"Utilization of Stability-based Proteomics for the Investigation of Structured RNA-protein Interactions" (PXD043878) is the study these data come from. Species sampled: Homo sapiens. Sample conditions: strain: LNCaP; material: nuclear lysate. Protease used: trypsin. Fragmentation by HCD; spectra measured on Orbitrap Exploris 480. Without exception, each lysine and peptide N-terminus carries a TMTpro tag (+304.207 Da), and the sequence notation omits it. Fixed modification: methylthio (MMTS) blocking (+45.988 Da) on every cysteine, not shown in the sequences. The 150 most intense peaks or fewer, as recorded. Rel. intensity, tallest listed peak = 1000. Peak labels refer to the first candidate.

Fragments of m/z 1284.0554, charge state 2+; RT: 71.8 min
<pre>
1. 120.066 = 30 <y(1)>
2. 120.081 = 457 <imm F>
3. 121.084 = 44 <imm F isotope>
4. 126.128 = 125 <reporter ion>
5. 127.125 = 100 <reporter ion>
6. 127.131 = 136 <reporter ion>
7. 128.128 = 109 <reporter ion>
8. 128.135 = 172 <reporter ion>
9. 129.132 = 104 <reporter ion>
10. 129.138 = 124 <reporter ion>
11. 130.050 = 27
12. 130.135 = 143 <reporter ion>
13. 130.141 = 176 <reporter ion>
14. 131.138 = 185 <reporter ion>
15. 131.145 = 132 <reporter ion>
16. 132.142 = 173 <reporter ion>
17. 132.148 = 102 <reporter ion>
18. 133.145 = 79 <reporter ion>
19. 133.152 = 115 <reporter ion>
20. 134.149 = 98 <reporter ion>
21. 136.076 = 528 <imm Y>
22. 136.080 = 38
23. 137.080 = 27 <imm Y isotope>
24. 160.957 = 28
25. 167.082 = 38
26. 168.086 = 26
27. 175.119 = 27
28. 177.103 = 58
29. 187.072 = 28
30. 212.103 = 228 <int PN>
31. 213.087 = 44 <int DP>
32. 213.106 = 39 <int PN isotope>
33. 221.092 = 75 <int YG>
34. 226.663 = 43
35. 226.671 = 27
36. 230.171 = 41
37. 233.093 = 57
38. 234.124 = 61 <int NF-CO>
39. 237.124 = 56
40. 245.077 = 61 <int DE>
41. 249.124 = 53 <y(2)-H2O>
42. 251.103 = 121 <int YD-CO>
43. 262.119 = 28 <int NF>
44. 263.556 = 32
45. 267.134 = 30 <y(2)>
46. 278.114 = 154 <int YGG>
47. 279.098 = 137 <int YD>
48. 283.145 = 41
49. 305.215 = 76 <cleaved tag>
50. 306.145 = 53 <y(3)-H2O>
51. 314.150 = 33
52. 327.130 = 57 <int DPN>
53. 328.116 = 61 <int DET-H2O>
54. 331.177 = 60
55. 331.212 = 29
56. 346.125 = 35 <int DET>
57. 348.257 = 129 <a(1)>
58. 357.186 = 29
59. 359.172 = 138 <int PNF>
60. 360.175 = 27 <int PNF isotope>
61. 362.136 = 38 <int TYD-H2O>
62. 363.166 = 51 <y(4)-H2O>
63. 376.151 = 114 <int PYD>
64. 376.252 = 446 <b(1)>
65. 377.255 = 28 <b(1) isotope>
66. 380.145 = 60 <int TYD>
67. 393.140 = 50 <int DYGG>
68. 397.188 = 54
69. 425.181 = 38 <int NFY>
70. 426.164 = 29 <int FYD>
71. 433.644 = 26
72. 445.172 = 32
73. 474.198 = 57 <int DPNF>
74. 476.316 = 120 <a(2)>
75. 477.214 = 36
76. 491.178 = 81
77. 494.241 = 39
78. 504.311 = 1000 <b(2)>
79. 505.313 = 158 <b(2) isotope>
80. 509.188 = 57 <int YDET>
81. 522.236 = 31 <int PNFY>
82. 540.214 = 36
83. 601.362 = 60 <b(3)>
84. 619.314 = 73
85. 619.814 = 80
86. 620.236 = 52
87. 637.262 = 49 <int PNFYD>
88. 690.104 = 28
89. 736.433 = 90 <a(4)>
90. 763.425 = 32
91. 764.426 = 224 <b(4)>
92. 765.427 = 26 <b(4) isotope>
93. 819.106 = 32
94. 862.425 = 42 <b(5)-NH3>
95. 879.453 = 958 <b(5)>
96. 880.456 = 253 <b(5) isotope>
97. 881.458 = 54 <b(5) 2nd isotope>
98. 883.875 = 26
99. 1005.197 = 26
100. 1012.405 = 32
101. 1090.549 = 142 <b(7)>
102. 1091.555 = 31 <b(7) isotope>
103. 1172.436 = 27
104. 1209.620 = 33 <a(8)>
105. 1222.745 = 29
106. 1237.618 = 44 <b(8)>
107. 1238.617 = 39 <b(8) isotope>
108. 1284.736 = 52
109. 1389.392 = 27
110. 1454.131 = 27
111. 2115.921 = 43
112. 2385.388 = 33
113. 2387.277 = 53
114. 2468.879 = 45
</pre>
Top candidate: AQPYDPNFYDETYDYGGFT, 99%
Chemical formula: C113[13C]7H156N22[15N]2O39 | Error: -6.8 ppm | Matched intensity: 84% | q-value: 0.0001 | Species: Homo sapiens | Peptide ends: one end was not made by the enzyme | Stretches of unproven order: P6-N7, Y9-G17